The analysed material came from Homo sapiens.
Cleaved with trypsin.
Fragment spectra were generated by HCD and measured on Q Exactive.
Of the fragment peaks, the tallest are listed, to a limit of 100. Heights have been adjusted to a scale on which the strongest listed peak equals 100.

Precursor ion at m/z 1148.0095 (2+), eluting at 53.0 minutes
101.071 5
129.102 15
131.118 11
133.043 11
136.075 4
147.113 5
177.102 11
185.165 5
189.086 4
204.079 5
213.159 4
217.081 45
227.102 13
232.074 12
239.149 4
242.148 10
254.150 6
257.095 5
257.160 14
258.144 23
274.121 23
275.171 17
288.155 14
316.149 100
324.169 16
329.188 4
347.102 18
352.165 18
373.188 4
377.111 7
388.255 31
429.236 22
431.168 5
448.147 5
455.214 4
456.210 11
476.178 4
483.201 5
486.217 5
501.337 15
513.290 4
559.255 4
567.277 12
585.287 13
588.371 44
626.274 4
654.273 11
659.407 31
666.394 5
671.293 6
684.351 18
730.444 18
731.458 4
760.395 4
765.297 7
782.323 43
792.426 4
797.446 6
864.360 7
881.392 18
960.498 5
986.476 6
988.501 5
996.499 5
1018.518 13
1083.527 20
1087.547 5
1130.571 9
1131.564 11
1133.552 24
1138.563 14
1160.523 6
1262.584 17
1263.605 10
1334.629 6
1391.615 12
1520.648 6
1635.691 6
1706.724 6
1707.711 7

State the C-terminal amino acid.
It is lysine (K).

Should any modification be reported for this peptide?
Yes, it is modified: carbamidomethylation on C5 and carbamidomethylation on C12.

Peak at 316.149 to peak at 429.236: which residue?
A gap of 113.087 fits leucine or isoleucine (L/I), residue mass 113.084.

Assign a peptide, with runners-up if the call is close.
TDVLC(cam)ADEEEDC(cam)QAASLLQK (confidence 0.99)

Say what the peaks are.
[(101.071, "imm(Q)"), (129.102, "y1-H2O"), (133.043, "imm(C(cam))"), (147.113, "y1"), (185.165, "internal VL-CO"), (189.086, "a2"), (204.079, "internal C(cam)A-CO"), (213.159, "internal VL"), (217.081, "b2"), (232.074, "internal C(cam)A"), (242.148, "internal LQ"), (257.160, "y2-H2O"), (258.144, "y2-NH3"), (274.121, "internal LC(cam)"), (275.171, "y2"), (288.155, "a3"), (316.149, "b3"), (347.102, "internal C(cam)AD"), (373.188, "internal VLC(cam)"), (388.255, "y3"), (429.236, "b4"), (431.168, "internal C(cam)QAA"), (501.337, "y4"), (567.277, "y10++"), (588.371, "y5"), (659.407, "y6"), (730.444, "y7"), (1133.552, "y10")]

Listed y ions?
y1, y2, y3, y4, y5, y6, y7 and y10.

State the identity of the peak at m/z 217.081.
The peak at m/z 217.081 is assigned to b2, which represents the first 2 residues (TD), charge 1+.